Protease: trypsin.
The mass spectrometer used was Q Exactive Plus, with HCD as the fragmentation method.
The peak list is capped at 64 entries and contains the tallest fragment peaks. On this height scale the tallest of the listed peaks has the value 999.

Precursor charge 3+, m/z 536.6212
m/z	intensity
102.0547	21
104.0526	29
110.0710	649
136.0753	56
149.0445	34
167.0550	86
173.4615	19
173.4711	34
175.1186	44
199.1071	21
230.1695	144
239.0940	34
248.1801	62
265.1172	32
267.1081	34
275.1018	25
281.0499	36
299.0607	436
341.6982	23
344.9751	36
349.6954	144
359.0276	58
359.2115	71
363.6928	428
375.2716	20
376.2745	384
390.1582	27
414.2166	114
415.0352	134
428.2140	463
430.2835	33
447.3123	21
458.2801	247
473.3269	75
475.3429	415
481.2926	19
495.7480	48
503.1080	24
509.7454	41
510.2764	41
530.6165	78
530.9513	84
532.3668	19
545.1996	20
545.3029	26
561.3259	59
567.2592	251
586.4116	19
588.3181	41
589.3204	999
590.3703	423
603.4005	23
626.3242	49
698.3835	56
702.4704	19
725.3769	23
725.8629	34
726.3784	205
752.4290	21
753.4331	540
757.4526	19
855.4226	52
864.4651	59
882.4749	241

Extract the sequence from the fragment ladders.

At charge 3+, a precursor m/z of 536.6212 gives a neutral mass of 1606.842 Da.

Series: y; read from: C-terminus; start: water plus a proton (19.018):
y1 376.2745: +357.2567 = K(+229.16)
y2 475.3429: +99.0684 = V
y3 590.3703: +115.0274 = D
y4 753.4331: +163.0628 = Y
y5 882.4749: +129.0418 = E
Going from the last y ion to the whole peptide (MH+): 725.37 = unidentified residues

For the b series, read from the N-terminus and start from a proton (1.007):
b1 359.2115: +358.2042 = E with the terminal +229.16
b2 458.2801: +99.0686 = V
b3 589.3204: +131.0403 = M
b4 726.3784: +137.0580 = H
b5 855.4226: +129.0442 = E

Peptide matched to the spectrum: (+229.16)-EVMHEYDVK(+229.16), computed mass 1606.843 Da.

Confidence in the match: secure, 99%
Explained peaks: imm(E) at 102.0547, imm(M) at 104.0526, imm(H) at 110.0710, imm(Y) at 136.0753, tag ion at 230.1695, int(HE) at 267.1081, b_1 at 359.2115, b_4^2 at 363.6928, y_1 at 376.2745, b_5^2 at 428.2140, a_2 at 430.2835, b_2 at 458.2801, y_2 at 475.3429, b_6^2 at 509.7454, precursor-18^3 at 530.6165, precursor-18^3 iso1 at 530.9513, int(HEYD) at 545.1996, a_3 at 561.3259, b_7^2 at 567.2592, b_3 at 589.3204, y_3 at 590.3703, a_4 at 698.3835, b_4 at 726.3784, y_4 at 753.4331, b_5 at 855.4226, y_5-18 at 864.4651, y_5 at 882.4749